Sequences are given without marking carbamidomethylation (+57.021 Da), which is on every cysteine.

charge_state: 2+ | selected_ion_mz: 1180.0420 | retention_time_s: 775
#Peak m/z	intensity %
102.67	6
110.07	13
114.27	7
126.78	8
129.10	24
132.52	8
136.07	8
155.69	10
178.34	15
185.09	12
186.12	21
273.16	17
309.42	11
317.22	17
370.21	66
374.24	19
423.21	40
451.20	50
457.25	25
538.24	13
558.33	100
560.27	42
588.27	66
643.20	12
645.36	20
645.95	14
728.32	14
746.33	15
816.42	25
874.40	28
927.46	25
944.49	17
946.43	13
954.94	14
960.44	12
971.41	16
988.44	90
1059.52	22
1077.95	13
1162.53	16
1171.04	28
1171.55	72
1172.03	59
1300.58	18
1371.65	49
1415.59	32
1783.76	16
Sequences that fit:
#1 GGQAHHGTQNPSQDQGNSPSGKGL 99%
PTMs: none
Elemental formula: C94H147N35O37
Matched intensity: 85%
Measured neutral mass: 2358.069 Da
Termini: one end was not made by the enzyme
Explained peaks: 110.07 imm(H); 185.09 internal PS; 186.12 internal GK; 273.16 internal SGK; 317.22 y3; 370.21 internal PSGK; 374.24 y4; 423.21 a5; 451.20 b5; 558.33 y6; 560.27 a6; 588.27 b6; 645.36 y7; 728.32 b8-H2O; 746.33 b8; 816.42 y9; 874.40 b9; 927.46 y10-NH3; 944.49 y10; 946.43 y19-NH3 2+; 954.94 y19 2+; 960.44 a10; 971.41 b10-NH3; 988.44 b10; 1059.52 y11; 1171.04 precursor-H2O 2+; 1171.55 precursor-NH3 2+; 1172.03 precursor-NH3 2+ M+1; 1300.58 b13; 1371.65 y14; 1415.59 b14; 1783.76 b18-H2O

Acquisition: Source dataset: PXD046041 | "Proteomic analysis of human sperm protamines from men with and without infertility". The sample is from Homo sapiens. Conditions of this sample: material: sperm; extract: acid-extracted protamines, gel bands of protamine 1 and 2. Protein cleavage by chymotrypsin. The mass spectrometer used for acquisition was Orbitrap Fusion Lumos.